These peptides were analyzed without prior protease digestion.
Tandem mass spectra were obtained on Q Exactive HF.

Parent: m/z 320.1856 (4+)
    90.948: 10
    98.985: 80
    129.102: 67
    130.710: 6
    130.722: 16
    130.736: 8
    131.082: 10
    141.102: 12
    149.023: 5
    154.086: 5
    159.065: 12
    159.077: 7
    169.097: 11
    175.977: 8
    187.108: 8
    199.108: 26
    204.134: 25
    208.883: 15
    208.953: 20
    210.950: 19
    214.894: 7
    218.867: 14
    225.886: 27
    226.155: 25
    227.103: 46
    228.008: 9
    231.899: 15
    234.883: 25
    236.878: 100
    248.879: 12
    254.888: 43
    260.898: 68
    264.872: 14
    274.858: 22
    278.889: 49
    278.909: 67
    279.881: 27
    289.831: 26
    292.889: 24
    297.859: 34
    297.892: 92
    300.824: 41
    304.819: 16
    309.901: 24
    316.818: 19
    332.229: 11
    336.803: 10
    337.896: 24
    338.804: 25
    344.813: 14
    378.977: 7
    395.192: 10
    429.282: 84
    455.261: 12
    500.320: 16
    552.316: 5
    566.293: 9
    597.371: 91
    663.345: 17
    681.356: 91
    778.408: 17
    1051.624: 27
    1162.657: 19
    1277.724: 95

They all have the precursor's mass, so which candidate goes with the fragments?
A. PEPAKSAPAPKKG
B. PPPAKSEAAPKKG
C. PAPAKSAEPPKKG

(A)

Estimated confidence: 99%
Peak annotations:
y2-NH3: 187.108
a2: 199.108
y2: 204.134
b2: 227.103
y3: 332.229
b4: 395.192
y4: 429.282
internal PAKSA: 455.261
y5: 500.320
internal PAKSAP: 552.316
y6: 597.371
b7-H2O: 663.345
b7: 681.356
b8: 778.408
y11: 1051.624
y12-H2O: 1162.657
p: 1277.724